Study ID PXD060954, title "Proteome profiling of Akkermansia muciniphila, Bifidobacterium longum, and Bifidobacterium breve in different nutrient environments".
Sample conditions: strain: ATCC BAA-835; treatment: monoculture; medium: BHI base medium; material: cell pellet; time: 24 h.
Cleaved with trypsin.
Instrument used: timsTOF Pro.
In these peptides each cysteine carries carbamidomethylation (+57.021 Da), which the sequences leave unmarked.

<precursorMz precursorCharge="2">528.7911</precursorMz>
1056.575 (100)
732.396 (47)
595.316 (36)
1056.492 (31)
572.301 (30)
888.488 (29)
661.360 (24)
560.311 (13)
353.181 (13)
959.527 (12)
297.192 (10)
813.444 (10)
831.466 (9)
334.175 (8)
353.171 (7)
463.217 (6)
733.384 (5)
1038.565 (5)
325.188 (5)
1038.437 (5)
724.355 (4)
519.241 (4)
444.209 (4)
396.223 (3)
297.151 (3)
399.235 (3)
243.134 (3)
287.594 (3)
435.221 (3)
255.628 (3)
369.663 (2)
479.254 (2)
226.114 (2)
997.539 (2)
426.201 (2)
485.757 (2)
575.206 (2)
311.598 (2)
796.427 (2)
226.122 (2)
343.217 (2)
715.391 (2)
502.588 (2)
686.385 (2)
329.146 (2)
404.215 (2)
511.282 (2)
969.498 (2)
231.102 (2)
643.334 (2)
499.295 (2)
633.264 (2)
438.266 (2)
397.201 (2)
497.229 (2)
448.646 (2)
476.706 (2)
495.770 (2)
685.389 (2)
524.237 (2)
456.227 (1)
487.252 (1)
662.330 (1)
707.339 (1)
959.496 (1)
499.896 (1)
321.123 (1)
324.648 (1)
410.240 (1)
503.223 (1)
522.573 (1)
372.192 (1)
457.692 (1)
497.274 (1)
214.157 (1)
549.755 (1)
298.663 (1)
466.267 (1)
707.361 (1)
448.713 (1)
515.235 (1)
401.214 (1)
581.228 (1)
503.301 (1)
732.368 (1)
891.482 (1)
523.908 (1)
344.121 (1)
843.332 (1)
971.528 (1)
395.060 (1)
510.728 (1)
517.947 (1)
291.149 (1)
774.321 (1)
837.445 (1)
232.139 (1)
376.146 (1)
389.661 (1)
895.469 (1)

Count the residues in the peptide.
Its length is 11 residues.

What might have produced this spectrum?
PAGVATGSQLR, probability 99%

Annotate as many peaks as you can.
{"226.122": "b(3)", "297.192": "a(4)", "325.188": "b(4)", "396.223": "b(5)", "399.235": "y(3)-NH3", "479.254": "b(6)-H2O", "497.274": "b(6)", "503.301": "y(4)", "560.311": "y(5)", "661.360": "y(6)", "732.396": "y(7)", "813.444": "y(8)-H2O", "831.466": "y(8)", "888.488": "y(9)", "959.527": "y(10)", "1056.575": "precursor"}